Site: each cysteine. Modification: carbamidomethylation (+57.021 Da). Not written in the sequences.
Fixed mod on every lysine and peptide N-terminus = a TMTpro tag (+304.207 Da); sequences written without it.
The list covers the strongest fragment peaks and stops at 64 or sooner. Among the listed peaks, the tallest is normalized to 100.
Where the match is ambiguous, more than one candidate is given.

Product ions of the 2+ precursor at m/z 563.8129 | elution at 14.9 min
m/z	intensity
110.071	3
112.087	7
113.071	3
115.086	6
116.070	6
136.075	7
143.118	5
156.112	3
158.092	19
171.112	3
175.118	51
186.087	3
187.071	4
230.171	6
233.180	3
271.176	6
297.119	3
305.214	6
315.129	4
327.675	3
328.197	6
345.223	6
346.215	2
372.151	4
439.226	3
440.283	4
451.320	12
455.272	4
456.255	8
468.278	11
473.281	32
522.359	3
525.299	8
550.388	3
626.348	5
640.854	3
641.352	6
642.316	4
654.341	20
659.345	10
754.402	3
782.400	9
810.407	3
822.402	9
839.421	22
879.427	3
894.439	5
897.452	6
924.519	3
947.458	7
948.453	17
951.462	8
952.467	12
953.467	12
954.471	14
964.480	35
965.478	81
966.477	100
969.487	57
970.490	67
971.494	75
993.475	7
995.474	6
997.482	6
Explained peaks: 175.12 y1, 345.22 y3, 473.28 y4, 659.35 y6, 468.28 b1, 525.30 b2, 654.34 b3, 782.40 b4, 839.42 b5, 158.09 y1-NH3, 271.18 y2-NH3, 328.20 y3-NH3, 455.27 y4-H2O, 456.26 y4-NH3, 642.32 y6-NH3, 822.40 b5-NH3, 440.28 a1, 626.35 a3, 754.40 a4, 297.12 internal-GEQ-H2O, 315.13 internal-GEQ, 372.15 internal-GEQG, 112.09 immonium R-NH3, 136.08 immonium Y, 305.21 whole tag
First choice: YGEQGLR (prob. 99%)
Molecular formula: C43[13C]7H80N12[15N]2O15
Precursor mass error: +0.8 ppm
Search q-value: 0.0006
Protein: DnaJ homolog subfamily A member 2 (DNAJA2, O60884)
Location: 69-75

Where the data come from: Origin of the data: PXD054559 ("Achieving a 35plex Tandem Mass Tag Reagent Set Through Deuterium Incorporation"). The biological material was derived from Homo sapiens. Conditions of this sample: material: cells. The protease used was trypsin. The technique used to fragment the peptides was HCD.